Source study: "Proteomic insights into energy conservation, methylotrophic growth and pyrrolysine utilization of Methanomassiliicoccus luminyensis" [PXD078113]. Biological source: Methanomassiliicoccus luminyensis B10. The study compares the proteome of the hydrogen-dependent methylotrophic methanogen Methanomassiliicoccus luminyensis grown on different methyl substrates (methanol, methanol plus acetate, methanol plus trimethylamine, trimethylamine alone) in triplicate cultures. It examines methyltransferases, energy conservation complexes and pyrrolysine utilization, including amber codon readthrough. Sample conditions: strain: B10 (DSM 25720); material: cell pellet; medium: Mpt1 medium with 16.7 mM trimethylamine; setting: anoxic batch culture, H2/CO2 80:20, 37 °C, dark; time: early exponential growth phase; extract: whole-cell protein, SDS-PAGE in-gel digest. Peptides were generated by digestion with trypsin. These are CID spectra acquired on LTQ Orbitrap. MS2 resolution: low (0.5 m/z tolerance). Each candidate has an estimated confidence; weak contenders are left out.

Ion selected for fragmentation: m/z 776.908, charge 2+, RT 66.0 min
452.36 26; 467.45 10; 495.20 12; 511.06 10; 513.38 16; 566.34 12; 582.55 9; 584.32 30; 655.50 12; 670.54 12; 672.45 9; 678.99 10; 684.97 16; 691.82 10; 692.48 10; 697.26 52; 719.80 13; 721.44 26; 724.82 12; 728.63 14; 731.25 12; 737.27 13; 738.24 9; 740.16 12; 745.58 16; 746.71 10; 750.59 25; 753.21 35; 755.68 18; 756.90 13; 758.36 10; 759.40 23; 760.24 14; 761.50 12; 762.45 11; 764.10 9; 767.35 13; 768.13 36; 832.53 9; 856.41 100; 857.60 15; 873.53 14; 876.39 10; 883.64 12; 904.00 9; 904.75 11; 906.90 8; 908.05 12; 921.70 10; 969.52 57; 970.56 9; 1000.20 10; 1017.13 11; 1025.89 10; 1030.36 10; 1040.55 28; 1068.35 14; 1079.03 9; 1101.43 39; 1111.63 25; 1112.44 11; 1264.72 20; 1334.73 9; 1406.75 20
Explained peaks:
- y4, 452.36
- b6-H2O, 495.20
- b6, 513.38
- b7-H2O, 566.34
- b7, 584.32
- y6, 670.54
- y14^2+, 684.97
- b8, 697.26
- precursor-H2O^2+, 768.13
- y8, 856.41
- y8 13C, 857.60
- b10, 883.64
- y9, 969.52
- y9 13C, 970.56
- b11, 1030.36
- y10, 1040.55
- b12, 1101.43
- y11, 1111.63
- y11 13C, 1112.44
- b13, 1264.72
- b15, 1406.75
Candidates:
1. LAAGEAAIADFAYAAK (prob. 99%)
Modified residues: none
Chemical formula: C71H109N17O22
Intensity explained: 51%
Bonds covered: 10 of 15
Neutral mass: 1551.801 Da
Residues the ladder does not order: L1-A2, A3-E5, A9-D10